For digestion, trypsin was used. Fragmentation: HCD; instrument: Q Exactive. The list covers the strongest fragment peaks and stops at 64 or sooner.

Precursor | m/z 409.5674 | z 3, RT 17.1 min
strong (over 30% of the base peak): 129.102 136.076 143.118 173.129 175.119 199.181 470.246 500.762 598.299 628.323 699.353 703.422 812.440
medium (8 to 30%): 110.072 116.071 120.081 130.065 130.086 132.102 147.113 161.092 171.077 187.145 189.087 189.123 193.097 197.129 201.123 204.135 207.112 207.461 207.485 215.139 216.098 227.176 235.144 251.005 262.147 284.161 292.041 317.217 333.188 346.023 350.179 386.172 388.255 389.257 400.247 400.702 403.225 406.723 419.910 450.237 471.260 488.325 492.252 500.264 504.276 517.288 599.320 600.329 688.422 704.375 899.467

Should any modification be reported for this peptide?
No, there is none to report.

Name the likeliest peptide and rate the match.
IITSLTQHASR
Probability: 0.99
Competing matches: none

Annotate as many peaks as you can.
immonium H = 110.072; y1 = 175.119; a2 = 199.181; b2 = 227.176; y2 = 262.147; y3 = 333.188; y6^2+ = 350.179; y7^2+ = 406.723; y8^2+ = 450.237; y4 = 470.246; y9-NH3^2+ = 492.252; y9^2+ = 500.762; y5 = 598.299; y6 = 699.353; y7 = 812.440; y8 = 899.467